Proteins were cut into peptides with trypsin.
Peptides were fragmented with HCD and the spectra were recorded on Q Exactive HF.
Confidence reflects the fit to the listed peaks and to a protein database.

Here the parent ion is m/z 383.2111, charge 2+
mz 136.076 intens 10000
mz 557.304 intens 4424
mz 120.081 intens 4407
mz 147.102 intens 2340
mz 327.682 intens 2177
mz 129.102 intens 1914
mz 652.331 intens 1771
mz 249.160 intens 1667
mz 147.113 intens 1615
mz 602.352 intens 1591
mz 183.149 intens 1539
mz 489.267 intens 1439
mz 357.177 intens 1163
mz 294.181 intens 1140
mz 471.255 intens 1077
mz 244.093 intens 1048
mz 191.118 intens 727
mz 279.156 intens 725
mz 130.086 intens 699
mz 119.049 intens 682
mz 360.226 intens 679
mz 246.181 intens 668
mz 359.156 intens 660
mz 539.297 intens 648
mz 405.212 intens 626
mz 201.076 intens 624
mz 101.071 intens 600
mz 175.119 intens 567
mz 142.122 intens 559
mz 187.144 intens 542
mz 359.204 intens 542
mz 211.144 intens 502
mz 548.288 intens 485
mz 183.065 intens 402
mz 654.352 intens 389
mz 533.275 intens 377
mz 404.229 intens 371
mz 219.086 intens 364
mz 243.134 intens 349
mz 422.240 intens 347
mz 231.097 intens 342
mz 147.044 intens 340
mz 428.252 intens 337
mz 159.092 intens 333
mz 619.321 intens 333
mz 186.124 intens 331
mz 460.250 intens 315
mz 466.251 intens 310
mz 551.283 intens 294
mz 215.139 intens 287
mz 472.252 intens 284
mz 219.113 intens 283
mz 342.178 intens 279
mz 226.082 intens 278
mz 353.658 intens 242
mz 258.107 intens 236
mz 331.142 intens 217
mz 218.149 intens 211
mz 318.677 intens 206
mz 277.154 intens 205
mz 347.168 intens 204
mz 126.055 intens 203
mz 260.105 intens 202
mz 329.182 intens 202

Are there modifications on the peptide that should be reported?
Nope.

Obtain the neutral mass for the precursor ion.
Taking the proton mass 1.00728 off the m/z and then multiplying by 2 gives 764.408 Da.

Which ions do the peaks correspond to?
147.113 -> y1+, 218.149 -> y2+, 360.226 -> y4+, 489.267 -> y5+, 602.352 -> y6+, 277.154 -> b2+, 129.102 -> y1-H2O+, 130.086 -> y1-NH3+, 471.255 -> y5-H2O+, 249.160 -> a2+, 136.076 -> Imm-Y

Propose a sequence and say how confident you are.
YLEAAAK - high, 98%

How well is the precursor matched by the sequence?
The calculated m/z comes out at 383.2107, for an error of +1.0 ppm.

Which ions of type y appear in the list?
y1, y2, y4, y5 and y6.

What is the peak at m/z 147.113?
m/z 147.113 is identified as y1+, representing the last residue (K), charge 1+.

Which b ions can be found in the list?
b2.